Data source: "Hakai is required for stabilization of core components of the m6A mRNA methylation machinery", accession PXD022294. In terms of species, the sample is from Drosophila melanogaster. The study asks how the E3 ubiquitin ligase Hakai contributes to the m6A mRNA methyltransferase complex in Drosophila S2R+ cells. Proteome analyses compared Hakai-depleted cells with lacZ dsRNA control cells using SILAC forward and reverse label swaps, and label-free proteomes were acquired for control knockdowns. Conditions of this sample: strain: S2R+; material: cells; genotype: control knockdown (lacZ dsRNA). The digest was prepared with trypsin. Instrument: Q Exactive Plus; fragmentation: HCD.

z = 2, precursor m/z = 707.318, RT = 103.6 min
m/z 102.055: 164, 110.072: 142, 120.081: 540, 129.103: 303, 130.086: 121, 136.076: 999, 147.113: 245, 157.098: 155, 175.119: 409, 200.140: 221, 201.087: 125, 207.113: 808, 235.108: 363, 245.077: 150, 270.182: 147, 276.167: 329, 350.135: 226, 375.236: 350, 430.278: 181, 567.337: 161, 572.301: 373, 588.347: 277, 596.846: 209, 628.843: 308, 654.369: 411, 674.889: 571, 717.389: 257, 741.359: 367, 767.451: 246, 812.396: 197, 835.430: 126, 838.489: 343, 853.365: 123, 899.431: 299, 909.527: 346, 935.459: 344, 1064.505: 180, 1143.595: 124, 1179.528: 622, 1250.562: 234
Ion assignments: 175.119 [y(1) +R], 276.167 [y(2) +T], 375.236 [y(3) +V], 588.347 [y(5) +NV], 717.389 [y(6) +E], 935.459 [y(7) +W(+31.99)], 1064.505 [y(8) +E], 1179.528 [y(9) +D], 1250.562 [y(10) +A], 235.108 [b(2) +YA], 350.135 [b(3) +D], 207.113 [a(2)], 245.077 [DE internal], 102.055 [imm E], 136.076 [imm Y]
First choice: YADEW(+31.99)ENVVTR (probable)
Modifications: dioxidation on W5; Calculated mass: 1412.6208 Da; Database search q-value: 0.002; From protein: Isoleucine--tRNA ligase, cytoplasmic (IleRS, Q8MSW0); Precursor neutral mass: 1412.621 Da; Order taken from the database: N7-V8